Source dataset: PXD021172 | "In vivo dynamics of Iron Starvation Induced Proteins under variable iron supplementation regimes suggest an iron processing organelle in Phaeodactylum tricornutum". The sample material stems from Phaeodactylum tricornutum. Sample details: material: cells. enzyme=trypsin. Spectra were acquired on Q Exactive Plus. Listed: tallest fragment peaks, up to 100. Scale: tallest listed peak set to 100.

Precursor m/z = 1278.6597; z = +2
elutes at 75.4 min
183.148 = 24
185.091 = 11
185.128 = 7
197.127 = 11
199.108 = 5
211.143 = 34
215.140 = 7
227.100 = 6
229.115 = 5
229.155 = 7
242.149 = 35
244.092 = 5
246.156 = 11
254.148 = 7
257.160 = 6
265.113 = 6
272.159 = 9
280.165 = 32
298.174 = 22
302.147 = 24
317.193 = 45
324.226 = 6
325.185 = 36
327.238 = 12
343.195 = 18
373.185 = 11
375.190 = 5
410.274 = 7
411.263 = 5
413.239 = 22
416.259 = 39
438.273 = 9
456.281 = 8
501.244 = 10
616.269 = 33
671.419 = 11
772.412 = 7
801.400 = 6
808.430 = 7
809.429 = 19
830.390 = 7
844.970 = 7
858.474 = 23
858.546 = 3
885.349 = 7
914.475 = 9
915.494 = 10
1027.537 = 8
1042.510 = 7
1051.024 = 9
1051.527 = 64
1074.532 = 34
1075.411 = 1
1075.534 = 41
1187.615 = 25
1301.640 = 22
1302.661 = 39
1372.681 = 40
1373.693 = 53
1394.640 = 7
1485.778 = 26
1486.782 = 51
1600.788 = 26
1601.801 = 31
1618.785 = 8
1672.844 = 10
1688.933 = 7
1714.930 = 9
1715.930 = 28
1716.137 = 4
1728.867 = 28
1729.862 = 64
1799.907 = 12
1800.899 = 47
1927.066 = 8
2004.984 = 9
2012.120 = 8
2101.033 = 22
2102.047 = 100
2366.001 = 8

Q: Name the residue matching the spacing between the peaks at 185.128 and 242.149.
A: The spacing comes out at 57.021. That corresponds to glycine (G), residue mass 57.021.

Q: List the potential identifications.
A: LAGLTPGFAGADIANIC[Carbamidomethyl]NEAAIVAAR 0.85

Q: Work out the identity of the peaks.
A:
ion	m/z
y2	246.156
y3	317.193
y4	416.259
y7	671.419
y10	1074.532
y11	1187.615
y12	1301.640
y13	1372.681
y14	1485.778
y15	1600.788
y17	1728.867
y18	1799.907
y21	2101.033
y21(2+)	1051.024
b2	185.128
b3	242.149
b5	456.281
y21-17(2+)	1042.510
b5-18	438.273
internal GAD	244.092
internal GLT-18	254.148
internal GLT	272.159
internal PGF	302.147
internal AGLT	343.195
internal PGFA	373.185
internal PGFAGA	501.244
y10 M+1	1075.534
y13 M+1	1373.693
y15 M+1	1601.801

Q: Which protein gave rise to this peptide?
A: AAA+ ATPase domain-containing protein (PTTT1_LOCUS34462, A0A8J9SAK7), residues 326 to 351; number of other genes with the same peptide: 1.

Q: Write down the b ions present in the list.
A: b2, b3 and b5.

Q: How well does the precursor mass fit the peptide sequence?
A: Error -4.6 ppm vs. calculated m/z 1278.6656.

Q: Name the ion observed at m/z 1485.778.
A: At m/z 1485.778 the ion is y14, which denotes the last 14 residues (IANICNEAAIVAAR), charge 1+.